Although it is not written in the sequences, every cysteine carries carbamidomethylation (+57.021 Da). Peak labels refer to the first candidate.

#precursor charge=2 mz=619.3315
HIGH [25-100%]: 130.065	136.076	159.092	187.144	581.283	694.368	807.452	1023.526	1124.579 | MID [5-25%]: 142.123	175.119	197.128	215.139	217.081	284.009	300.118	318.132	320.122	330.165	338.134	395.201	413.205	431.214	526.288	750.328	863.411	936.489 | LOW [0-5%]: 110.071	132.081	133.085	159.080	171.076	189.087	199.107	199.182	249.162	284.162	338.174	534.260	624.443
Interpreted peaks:
136.076 imm Y
159.092 imm W
171.076 int TS-H2O
175.119 y1
187.144 a2
189.087 int TS
197.128 b2-H2O
215.139 b2
217.081 int SE
284.162 b3-H2O
330.165 int SEI
395.201 y3
413.205 b4-H2O
431.214 b4
526.288 b5-H2O
581.283 y4
694.368 y5
807.452 y6
936.489 y7
1023.526 y8
1124.579 y9
Peptide call: ITSEILWGYR [near certain]
Chemical formula: C58H88N14O16; Error: -1.5 ppm; Share of listed intensity explained: 78%; Bond coverage: 8 of 9; Source protein: G protein-activated inward rectifier potassium channel 2 (KCNJ6, P48051); Residues: 326-335; Organism: Homo sapiens; Observed mass: 1236.648 Da; Order taken from the database: G8-Y9

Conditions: Derived from Homo sapiens. Peptide fragmentation: HCD.